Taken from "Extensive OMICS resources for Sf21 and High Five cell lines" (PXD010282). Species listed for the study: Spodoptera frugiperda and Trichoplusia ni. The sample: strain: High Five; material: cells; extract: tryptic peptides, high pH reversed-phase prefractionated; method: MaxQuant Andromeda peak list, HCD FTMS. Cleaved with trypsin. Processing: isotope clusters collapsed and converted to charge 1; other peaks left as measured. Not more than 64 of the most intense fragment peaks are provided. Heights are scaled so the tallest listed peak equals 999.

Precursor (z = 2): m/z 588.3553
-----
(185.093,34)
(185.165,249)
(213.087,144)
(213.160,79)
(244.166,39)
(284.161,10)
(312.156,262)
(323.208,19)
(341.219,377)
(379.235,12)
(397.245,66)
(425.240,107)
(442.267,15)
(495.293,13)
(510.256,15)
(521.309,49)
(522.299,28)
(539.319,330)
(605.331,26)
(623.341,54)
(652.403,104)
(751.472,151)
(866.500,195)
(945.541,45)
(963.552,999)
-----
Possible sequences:
1) IVPDVIPTPPK (99%)
PTMs: none
Theoretical neutral mass: 1174.6962 Da
Share of listed intensity explained: 97%
Bond coverage: 8 of 10
Protein: Protein D3-like (LOC113503211, A0A7E5WKN5)
Species: Trichoplusia ni
Observed mass: 1174.696 Da
Residues whose order the peaks leave open: I1-V2, P10-K11
Fragment assignments:
185.093  int PD-CO
185.165  a2
213.087  int PD
213.160  b2
244.166  y2
312.156  int VPD
323.208  y3-H2O
341.219  y3
397.245  a4
425.240  b4
442.267  y4
521.309  y5-H2O
539.319  y5
623.341  int PDVIPT
652.403  y6
751.472  y7
866.500  y8
945.541  y9-H2O
963.552  y9